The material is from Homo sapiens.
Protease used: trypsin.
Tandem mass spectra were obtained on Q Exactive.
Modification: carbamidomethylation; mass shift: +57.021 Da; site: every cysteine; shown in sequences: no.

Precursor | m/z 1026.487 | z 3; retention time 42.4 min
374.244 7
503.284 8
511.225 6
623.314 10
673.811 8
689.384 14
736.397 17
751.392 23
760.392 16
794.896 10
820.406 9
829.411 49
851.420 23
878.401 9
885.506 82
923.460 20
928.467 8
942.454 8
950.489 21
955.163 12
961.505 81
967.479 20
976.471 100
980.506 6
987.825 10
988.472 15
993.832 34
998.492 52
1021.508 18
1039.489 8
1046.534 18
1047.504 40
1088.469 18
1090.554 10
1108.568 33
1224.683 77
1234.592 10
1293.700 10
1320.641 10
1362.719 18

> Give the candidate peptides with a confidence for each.
VKEEHLDVASPDKAS[Phospho]S[Phospho]PELPVSVENIK [high]

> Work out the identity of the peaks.
y8 (885.506), y11 (1224.683), p-H3PO4 3+ (993.832), b10 (1108.568), b7 (851.420), b14-H2O 2+ (751.392), b8 (950.489), b19-NH3 2+ (1088.469), b6 (736.397), b14 2+ (760.392), y6 (689.384), b15-H3PO4 2+ (794.896), b12 (1320.641), b5 (623.314), y12-H3PO4 (1293.700), b10-H2O (1090.554), b16-H3PO4 2+ (878.401), y4 (503.284), y3 (374.244)